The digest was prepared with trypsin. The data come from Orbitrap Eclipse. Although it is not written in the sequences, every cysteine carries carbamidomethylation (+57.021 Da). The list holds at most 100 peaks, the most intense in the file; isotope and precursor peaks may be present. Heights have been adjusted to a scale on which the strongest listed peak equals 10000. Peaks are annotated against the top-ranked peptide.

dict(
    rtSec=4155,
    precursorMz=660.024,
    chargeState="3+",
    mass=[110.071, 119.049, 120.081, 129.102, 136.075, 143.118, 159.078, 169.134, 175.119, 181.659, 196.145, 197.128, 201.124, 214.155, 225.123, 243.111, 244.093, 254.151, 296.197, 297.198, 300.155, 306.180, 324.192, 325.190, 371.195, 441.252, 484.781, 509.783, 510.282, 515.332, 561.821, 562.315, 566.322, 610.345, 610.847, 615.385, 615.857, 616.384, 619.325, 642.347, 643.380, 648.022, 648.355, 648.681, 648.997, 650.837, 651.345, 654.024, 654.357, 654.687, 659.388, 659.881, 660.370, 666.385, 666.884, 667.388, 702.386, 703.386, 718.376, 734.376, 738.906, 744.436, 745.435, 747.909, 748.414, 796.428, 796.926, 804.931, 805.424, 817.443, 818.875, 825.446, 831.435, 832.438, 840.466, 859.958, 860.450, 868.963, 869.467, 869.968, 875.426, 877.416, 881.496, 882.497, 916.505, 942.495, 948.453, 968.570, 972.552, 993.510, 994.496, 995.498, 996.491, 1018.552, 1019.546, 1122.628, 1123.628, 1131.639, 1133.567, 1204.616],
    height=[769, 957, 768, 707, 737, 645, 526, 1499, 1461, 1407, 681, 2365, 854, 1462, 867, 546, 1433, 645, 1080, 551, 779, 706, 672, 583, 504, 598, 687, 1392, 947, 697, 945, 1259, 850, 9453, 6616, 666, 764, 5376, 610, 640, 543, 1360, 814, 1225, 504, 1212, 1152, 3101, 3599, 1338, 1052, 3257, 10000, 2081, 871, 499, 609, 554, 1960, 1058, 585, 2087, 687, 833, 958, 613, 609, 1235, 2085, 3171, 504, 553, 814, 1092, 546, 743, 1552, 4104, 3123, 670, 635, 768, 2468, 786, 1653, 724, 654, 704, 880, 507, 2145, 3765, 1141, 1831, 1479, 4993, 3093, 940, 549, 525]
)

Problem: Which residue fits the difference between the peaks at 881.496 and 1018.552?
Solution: The distance between the peaks is 137.056, which fits the residue mass of histidine (H), 137.059.

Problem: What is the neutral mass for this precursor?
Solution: 1977.050 Da = 3 × (m/z − 1.00728).

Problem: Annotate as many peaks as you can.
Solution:
- y1, 175.12
- y4, 515.33
- y5, 643.38
- y6, 744.44
- y7, 881.50
- y7 2+, 441.25
- y8, 1018.55
- y8 2+, 509.78
- y9, 1131.64
- y9 2+, 566.32
- y10 2+, 615.86
- y11 2+, 666.39
- y12 2+, 747.91
- y13 2+, 804.93
- y14 2+, 840.47
- y15 2+, 868.96
- y12-H2O 2+, 738.91
- y13-NH3 2+, 796.43
- y14-H2O 2+, 831.44
- y15-H2O 2+, 859.96
- y15-NH3 2+, 860.45
- y16-H2O 2+, 916.51
- b2-NH3, 225.12
- b9-H2O, 942.50
- a2, 214.16
- parent-H2O 3+, 654.02
- imm. H, 110.07
- imm. Y, 136.08
- y8 2+ isotope, 510.28
- parent-H2O 3+ isotope, 654.36
- parent-H2O 3+ 2nd isotope, 654.69
- y11 2+ isotope, 666.88
- y11 2+ 2nd isotope, 667.39
- y6 isotope, 745.44
- y12 2+ isotope, 748.41
- y13-NH3 2+ isotope, 796.93
- y15 2+ isotope, 869.47
- y15 2+ 2nd isotope, 869.97
- y7 isotope, 882.50
- y8 isotope, 1019.55

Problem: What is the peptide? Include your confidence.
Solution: QLGANYTVLHHTQLLNR 0.99

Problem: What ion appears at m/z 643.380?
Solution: For m/z 643.380, the assignment is y5: the last 5 residues (QLLNR), charge 1+.

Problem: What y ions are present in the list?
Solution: y1, y4, y5, y6, y7, y8, y9, y10, y11, y12, y13, y14 and y15.

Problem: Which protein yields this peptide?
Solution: Probable iron-sulfur-binding reductase (Rv0338c, O33268), residues 574 to 590.

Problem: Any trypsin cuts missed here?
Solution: No site was missed.